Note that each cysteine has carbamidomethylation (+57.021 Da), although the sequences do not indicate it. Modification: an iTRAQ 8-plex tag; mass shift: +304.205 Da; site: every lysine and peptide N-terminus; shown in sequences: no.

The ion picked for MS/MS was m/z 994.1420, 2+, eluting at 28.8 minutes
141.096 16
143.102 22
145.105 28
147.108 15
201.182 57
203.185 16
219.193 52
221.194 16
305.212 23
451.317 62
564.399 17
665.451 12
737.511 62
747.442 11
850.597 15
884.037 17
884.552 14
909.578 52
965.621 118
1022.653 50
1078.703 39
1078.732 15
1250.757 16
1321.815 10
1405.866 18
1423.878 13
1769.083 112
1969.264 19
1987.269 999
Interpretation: KLDLPFTLK
How sure: 0.99
Next best: n/a
Modifications: only the fixed ones
Formula: C73[13C]21H159N20[15N]3O22
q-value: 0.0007
Neutral mass: 1986.269 Da
Order not fixed by the main ion series: P5-F6
Labelled peaks:
* 451.317 = y1 +K
* 564.399 = y2 +L
* 665.451 = y3 +T
* 909.578 = y5 +PF
* 1022.653 = y6 +L
* 1250.757 = y8 +LD
* 737.511 = b1 +K
* 850.597 = b2 +L
* 965.621 = b3 +D
* 1078.703 = b4 +L
* 1423.878 = b7 +PFT
* 1405.866 = b7-H2O
* 1987.269 = precursor
* 305.212 = cleaved tag

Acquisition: Sampled organism(s): Arachis hypogaea. Conditions of this sample: run type: fraction series; material: shell; extract: high-pH reversed-phase peptide fraction; itraq channels: mixed treatment conditions. Proteins were proteolysed with trypsin. The instrument was TripleTOF 5600.